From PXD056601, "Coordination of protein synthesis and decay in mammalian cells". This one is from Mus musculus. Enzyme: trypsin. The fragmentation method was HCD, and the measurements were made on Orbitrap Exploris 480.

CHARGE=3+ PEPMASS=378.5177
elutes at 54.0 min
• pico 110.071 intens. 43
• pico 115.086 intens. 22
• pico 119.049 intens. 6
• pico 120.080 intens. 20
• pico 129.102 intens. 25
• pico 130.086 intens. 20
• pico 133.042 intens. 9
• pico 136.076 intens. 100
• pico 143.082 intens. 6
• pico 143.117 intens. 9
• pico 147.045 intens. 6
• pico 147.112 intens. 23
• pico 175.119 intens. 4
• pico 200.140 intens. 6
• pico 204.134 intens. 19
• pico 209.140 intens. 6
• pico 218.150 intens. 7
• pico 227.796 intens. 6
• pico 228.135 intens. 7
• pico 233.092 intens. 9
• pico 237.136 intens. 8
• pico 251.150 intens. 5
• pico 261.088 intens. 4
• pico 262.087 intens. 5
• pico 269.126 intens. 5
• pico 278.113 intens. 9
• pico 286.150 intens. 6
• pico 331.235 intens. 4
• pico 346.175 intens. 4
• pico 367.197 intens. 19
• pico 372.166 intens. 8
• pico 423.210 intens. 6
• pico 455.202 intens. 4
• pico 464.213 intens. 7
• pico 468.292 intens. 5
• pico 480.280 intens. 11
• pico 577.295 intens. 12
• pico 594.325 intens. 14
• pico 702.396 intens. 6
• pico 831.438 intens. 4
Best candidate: AAC[Carbamidomethyl]ESFHLAK
Estimated confidence: 0.99
PTMs: carbamidomethylation on C3 | Chemical formula: C49H76N14O15S | Precursor error: -2.0 ppm | Matched intensity: 42% | Bond coverage: 7 of 9 | Protein match: Elongator complex protein 3 (Elp3, Q9CZX0) | Species: Mus musculus | Measured neutral mass: 1132.531 Da | Stretches of unproven order: S5-F6
Marked peaks:
immonium H 110.071
a2 115.086
immonium F 120.080
y1-H2O 129.102
y1-NH3 130.086
immonium C(cam) 133.042
b2 143.082
y1 147.112
y2-H2O 200.140
y2 218.150
y3 331.235
SFH internal 372.166
y4 468.292
y6 702.396
y7 831.438